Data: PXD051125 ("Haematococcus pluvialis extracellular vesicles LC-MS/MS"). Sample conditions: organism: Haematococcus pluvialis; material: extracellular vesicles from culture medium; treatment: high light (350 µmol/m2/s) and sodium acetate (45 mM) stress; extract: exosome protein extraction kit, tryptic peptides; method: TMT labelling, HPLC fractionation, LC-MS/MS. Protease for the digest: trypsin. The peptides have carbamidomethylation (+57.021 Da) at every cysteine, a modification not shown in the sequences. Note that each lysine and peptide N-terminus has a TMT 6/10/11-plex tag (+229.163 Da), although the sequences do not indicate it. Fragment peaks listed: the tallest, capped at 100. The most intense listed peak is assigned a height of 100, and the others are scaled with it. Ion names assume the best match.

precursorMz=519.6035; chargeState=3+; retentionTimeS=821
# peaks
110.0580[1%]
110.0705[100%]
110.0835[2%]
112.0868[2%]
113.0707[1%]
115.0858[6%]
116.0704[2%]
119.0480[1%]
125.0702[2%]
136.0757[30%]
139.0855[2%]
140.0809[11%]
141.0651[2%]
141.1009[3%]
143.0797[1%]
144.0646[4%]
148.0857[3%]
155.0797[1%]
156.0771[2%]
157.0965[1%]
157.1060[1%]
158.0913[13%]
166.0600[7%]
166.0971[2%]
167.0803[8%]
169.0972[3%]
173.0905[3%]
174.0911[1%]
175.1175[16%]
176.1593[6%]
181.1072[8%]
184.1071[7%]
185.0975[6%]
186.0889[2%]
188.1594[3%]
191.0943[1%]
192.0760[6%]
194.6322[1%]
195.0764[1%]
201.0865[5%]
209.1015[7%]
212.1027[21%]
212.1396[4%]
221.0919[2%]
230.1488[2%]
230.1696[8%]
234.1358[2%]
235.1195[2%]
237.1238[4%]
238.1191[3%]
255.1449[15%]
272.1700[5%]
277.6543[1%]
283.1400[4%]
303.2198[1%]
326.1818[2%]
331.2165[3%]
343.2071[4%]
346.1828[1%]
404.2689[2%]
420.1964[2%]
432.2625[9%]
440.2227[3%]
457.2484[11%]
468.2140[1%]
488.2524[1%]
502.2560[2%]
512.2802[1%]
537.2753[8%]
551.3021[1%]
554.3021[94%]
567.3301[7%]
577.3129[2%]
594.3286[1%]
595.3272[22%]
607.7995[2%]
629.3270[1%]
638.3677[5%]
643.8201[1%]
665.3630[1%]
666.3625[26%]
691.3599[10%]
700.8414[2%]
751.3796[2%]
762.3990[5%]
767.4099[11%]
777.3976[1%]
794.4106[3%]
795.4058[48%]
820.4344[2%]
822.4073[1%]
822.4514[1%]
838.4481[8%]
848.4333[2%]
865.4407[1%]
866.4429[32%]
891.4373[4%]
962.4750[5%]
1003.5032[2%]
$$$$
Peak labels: 175.1175 -> y1, 272.1700 -> y2, 343.2071 -> y3, 457.2484 -> y4, 554.3021 -> y5, 277.6543 -> y5(2+), 691.3599 -> y6, 346.1828 -> y6(2+), 762.3990 -> y7, 891.4373 -> y8, 962.4750 -> y9, 331.2165 -> b1, 432.2625 -> b2, 595.3272 -> b3, 666.3625 -> b4, 795.4058 -> b5, 866.4429 -> b6, 1003.5032 -> b7, 502.2560 -> b7(2+), 607.7995 -> b9(2+), 157.1060 -> y1-18, 158.0913 -> y1-17, 255.1449 -> y2-17, 326.1818 -> y3-17, 440.2227 -> y4-17, 537.2753 -> y5-17, 577.3129 -> b3-18, 777.3976 -> b5-18, 848.4333 -> b6-18, 303.2198 -> a1, 404.2689 -> a2, 567.3301 -> a3, 638.3677 -> a4, 767.4099 -> a5, 838.4481 -> a6, 141.1009 -> internal-AP-28, 169.0972 -> internal-AP, 173.0905 -> internal-AE-28, 181.1072 -> internal-AH-28, 184.1071 -> internal-PN-28, 201.0865 -> internal-AE, 209.1015 -> internal-AH, 212.1027 -> internal-PN, 235.1195 -> internal-HP, 283.1400 -> internal-PNA, 420.1964 -> internal-AHPN, 110.0705 -> Imm-H, 112.0868 -> Imm-R-17, 136.0757 -> Imm-Y, 230.1696 -> cleaved tag
Leading candidate: TTYAEAHPNAPR
Confidence: very strong, 99%
Mods: only the fixed ones | Formula: C65[13C]4H106N19[15N]O21 | Mass error: -3.8 ppm | Intensity explained: 83% | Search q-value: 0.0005 | Source protein: Low-CO2 inducible (HaLaN_25860, A0A6A0A3Y4) | Protein positions: 422-433 | Residues whose order the peaks leave open: none